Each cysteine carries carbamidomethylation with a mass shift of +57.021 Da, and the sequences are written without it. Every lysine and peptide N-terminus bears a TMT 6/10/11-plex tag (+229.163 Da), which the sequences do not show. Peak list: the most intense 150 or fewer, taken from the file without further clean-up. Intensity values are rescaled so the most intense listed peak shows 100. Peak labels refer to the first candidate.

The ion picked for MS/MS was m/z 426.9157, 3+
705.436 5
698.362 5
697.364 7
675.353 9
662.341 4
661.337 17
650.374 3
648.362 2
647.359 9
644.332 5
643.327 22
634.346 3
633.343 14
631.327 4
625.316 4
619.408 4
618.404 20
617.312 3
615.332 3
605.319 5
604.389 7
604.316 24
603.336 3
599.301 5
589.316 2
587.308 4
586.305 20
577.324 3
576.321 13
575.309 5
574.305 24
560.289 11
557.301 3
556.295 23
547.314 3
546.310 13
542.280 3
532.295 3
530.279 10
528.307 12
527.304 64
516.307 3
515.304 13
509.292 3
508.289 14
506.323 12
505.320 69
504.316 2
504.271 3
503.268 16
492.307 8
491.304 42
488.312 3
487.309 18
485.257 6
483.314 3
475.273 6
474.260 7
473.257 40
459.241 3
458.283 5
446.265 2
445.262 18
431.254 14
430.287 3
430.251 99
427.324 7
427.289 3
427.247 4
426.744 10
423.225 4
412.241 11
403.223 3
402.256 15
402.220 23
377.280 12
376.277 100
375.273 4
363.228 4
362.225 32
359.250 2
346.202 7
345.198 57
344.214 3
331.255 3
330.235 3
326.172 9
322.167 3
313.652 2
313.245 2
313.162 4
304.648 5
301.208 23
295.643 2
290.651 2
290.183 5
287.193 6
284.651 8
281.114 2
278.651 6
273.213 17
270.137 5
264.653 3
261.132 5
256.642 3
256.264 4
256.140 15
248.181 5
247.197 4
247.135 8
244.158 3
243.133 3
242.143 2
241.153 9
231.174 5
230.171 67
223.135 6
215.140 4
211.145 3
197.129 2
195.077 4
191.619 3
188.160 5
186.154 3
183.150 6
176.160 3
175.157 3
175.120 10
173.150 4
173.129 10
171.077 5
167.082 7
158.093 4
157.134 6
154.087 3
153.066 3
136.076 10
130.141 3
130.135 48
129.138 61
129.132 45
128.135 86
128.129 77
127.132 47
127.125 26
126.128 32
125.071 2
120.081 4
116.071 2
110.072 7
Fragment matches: y1 +K = 376.28, y2 +E = 505.32, y3 +L = 618.40, y4 +S = 705.44, b1 +N(+0.98) = 345.20, b2 +Q = 473.26, b3 +T = 574.31, b4 +S = 661.34, y1-NH3 = 359.25, y2-H2O = 487.31, y2-H2O^2+ = 244.16, y4-H2O^2+ = 344.21, b3-H2O = 556.30, b4-H2O = 643.33, a2 = 445.26, a3 = 546.31, a4 = 633.34, intact tag = 230.17, reporter = 126.13, reporter = 127.13, reporter = 127.13, reporter = 128.13, reporter = 128.14, reporter = 129.13, reporter = 129.14, reporter = 130.14, reporter = 130.14, intact tag isotope = 231.17, b1 isotope = 346.20, y1 isotope = 377.28, a2 isotope = 446.27, b2 isotope = 474.26, y2-H2O isotope = 488.31, y2 isotope = 506.32, a3 isotope = 547.31, b3-H2O isotope = 557.30, b3 isotope = 575.31, y3 isotope = 619.41, a4 isotope = 634.35, b4-H2O isotope = 644.33, b4 isotope = 662.34
Candidate sequences:
1. N(+0.98)QTSLEK (95%)
PTMs: deamidation on N1 | Calculated monoisotopic mass: 1277.7233 Da | Matched intensity: 53% | Taxon: Mus musculus | Precursor neutral mass: 1277.725 Da | Order not fixed by the main ion series: none

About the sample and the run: Material from Mus musculus was analysed. Conditions of this sample: strain: C57BL/6J; material: pancreatic islets.